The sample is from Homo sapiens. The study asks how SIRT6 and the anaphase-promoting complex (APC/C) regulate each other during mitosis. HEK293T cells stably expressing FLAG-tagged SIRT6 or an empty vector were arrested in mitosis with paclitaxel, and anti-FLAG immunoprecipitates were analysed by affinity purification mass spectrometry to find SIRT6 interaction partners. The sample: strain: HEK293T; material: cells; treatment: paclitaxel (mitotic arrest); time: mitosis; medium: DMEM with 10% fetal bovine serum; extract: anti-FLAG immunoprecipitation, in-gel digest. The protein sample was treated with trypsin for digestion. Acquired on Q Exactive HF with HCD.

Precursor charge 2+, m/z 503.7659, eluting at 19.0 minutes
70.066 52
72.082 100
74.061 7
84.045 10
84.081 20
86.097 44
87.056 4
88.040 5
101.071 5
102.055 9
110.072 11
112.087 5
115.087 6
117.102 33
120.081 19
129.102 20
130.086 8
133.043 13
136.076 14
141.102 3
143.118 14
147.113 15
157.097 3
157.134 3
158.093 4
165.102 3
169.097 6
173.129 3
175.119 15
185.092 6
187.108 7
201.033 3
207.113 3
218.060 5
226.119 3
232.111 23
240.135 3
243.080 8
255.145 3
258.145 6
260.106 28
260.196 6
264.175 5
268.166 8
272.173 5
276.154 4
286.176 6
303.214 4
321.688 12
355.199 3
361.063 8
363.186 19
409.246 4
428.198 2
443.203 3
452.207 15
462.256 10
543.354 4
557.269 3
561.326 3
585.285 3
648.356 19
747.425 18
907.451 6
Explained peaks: 147.11 y1; 276.15 y2; 363.19 y3; 462.26 y4; 561.33 y5; 648.36 y6; 747.43 y7; 907.45 y8; 260.11 b2; 129.10 y1-H2O; 130.09 y1-NH3; 258.15 y2-H2O; 428.20 b4-H2O; 232.11 a2; 268.17 VSV-H2O internal; 286.18 VSV internal; 72.08 imm V; 84.05 imm E-H2O; 84.08 imm K-NH3; 102.06 imm E; 133.04 imm C(cam)
Sequence: VC[Carbamidomethyl]VSVVSEK (high)
Mods: carbamidomethylation on C2 | Calculated mass: 1005.5165 Da | Error: +0.8 ppm | Source protein: Mediator of RNA polymerase II transcription subunit 16 (MED16, Q9Y2X0) | Organism: Homo sapiens | Neutral mass: 1005.517 Da